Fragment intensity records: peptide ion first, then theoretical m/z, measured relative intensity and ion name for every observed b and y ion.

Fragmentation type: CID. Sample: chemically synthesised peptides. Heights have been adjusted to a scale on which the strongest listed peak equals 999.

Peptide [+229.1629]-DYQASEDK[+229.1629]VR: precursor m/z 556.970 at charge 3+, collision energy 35
    175.119 | 140 "y1+"
    274.187 | 30 "y2+"
    316.226 | 999 "y3++"
    345.197 | 290 "b1+"
    373.740 | 529 "y4++"
    438.261 | 50 "y5++"
    481.777 | 80 "y6++"
    508.260 | 120 "b2+"
    517.296 | 150 "y7++"
    581.325 | 60 "y8++"
    631.445 | 80 "y3+"
    636.319 | 220 "b3+"
    662.857 | 480 "y9++"
    698.361 | 709 "b8++"
    707.356 | 220 "b4+"
    746.472 | 50 "y4+"
    747.896 | 669 "b9++"
    794.388 | 80 "b5+"
    875.515 | 20 "y5+"
    923.431 | 120 "b6+"
    962.547 | 20 "y6+"
    1033.584 | 20 "y7+"
    1038.458 | 420 "b7+"

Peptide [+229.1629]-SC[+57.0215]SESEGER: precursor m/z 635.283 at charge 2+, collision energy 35
    289.132 | 30 "y5++"
    304.162 | 30 "y2+"
    317.202 | 80 "b1+"
    353.654 | 20 "y6++"
    361.183 | 579 "y3+"
    477.233 | 100 "b2+"
    490.226 | 60 "y4+"
    564.265 | 130 "b3+"
    577.258 | 669 "y5+"
    693.307 | 809 "b4+"
    706.300 | 60 "y6+"
    780.340 | 280 "b5+"
    793.332 | 150 "y7+"
    909.382 | 999 "b6+"
    953.363 | 130 "y8+"
    966.404 | 220 "b7+"
    1095.446 | 609 "b8+"

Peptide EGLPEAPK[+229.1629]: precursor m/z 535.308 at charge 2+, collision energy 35
    300.155 | 20 "b3+"
    376.276 | 40 "y1+"
    385.734 | 999 "y5++"
    442.276 | 40 "y6++"
    470.787 | 20 "y7++"
    473.328 | 350 "y2+"
    526.251 | 120 "b5+"
    544.366 | 70 "y3+"
    597.288 | 120 "b6+"
    673.408 | 10 "y4+"
    770.461 | 110 "y5+"